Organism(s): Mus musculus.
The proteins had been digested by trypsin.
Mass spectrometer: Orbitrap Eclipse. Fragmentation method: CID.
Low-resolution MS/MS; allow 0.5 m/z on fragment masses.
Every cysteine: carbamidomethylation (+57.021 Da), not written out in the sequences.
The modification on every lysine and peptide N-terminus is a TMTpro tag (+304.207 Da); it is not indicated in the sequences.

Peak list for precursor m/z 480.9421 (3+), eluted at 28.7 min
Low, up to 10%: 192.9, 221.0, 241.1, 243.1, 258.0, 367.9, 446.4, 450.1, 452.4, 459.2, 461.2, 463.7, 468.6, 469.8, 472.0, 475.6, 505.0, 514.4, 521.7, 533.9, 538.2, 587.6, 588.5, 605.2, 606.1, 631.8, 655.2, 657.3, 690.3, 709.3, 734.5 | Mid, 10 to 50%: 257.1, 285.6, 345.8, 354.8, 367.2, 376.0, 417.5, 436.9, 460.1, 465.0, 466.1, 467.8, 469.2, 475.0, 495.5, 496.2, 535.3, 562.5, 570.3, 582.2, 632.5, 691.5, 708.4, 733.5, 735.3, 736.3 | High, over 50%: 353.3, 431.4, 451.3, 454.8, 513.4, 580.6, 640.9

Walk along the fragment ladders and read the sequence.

The neutral mass of the precursor (m/z 480.9421, 3+) is 1439.804 Da.

Here is the y series, read from the C-terminus and starting from water plus a proton (19.018):
y1 451.3: +432.3 = K(+304.21)
y2 580.6: +129.3 = E
y3 708.4: +127.8 = Q
From the last y ion to the whole peptide (MH+): 732.4 = an open gap

b series from the N-terminal end, starting value H+ (1.007):
b2 513.4: +512.4 = a gap that may be A + H, after taking off the terminal +304.21 (this step gives no order)
b3 570.3: +56.9 = G
b4 733.5: +163.2 = Y
From the last b ion to the whole peptide (MH+, less water): 689.3 = an open gap

The steps fix <512.4>GYQEK, where a mass stands for residues that they leave open.

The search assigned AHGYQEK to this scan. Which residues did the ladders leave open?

- (tmtpro)-AH: calculated 512.303, observed 512.4
Total: 1439.802 Da calculated, 1439.804 Da from the precursor.

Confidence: confident
Peak assignments:
| m/z | ion |
|---|---|
| 431.4 | b5^2+ |
| 580.6 | y2 |
| 451.3 | y1 |
| 513.4 | b2 |
| 285.6 | b3^2+ |
| 367.2 | b4^2+ |
| 475.0 | precursor-H2O^3+ |
| 708.4 | y3 |
| 465.0 | y5^2+ |
| 733.5 | b4 |
| 570.3 | b3 |
| 257.1 | b2^2+ |
| 354.8 | y3^2+ |
| 452.4 | y1 isotope |
| 514.4 | b2 isotope |
| 709.3 | y3 isotope |
| 734.5 | b4 isotope |